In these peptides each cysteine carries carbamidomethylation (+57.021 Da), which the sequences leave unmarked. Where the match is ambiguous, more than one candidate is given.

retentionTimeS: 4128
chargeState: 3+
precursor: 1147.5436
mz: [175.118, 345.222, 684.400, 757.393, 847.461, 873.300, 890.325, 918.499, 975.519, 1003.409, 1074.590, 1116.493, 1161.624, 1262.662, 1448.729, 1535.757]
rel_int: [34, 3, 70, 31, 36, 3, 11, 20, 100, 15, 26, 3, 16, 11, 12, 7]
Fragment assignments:
175.118,y1
345.222,y3
684.400,y6
847.461,y7
918.499,y8
975.519,y9
1074.590,y10
1161.624,y11
1262.662,y12
1448.729,y14
1535.757,y15
890.325,b9
1003.409,b10
1116.493,b11
873.300,b9-NH3
Sequence: AEASDCANAILDGADAVM[Oxidation]LSGETSVGAYPIEAVR via the M+1 peak
Probability: 90%
Mods: oxidation on M18
Molecular formula: C143H231N39O55S2
Calculated mass: 3438.5919 Da
Backbone bonds with an ion: 14 of 33
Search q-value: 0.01
Measured neutral mass: 3439.609 Da (M+1 peak)

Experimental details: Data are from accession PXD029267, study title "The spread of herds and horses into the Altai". Sample details: organism: Homo sapiens; material: dental calculus (ancient). The sample was digested using trypsin. MS/MS acquired on Q Exactive HF.